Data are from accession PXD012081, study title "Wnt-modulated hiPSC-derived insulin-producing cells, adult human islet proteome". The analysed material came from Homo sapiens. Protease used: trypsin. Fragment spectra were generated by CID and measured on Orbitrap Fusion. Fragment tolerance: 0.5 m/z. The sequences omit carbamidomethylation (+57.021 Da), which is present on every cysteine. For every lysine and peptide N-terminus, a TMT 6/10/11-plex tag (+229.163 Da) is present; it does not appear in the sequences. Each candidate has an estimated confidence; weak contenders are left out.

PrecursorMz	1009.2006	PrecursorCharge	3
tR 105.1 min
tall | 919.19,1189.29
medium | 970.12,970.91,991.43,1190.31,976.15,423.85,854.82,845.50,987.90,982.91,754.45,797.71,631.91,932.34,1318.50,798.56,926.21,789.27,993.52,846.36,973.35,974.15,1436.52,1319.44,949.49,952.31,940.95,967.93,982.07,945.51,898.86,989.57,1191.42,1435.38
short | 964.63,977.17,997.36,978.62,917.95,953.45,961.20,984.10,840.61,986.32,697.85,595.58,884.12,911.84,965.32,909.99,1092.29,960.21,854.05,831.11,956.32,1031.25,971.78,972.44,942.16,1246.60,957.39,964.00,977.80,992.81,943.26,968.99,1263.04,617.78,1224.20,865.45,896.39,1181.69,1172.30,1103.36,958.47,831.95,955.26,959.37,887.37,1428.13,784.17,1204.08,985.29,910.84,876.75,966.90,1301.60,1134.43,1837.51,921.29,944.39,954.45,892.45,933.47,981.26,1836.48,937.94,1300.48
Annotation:
mz,ion
1189.29,y9
1318.50,y10
423.85,b4(2+)
631.91,b8(2+)
754.45,b10(2+)
797.71,b11(2+)
854.82,b12(2+)
919.19,b13(2+)
967.93,b14(2+)
1181.69,b16(2+)
932.34,b20(3+)
970.12,b21(3+)
1300.48,y10-H2O
845.50,b12-H2O(2+)
789.27,b11-NH3(2+) or b11-H2O(2+)
1190.31,y9 isotope
1319.44,y10 isotope
Best match: SGKDGVMEMNSIEPAKETTTNV
Confidence: very likely, 90%
Modified residues: only the fixed ones; Elemental formula: C119[13C]12H220N29[15N]3O44S2; Mass error: +2.8 ppm; Backbone bonds with an ion: 10 of 21; From protein: Solute carrier family 2, facilitated glucose transporter member 3 (SLC2A3, P11169); Protein's organism: Homo sapiens; Observed mass: 3024.580 Da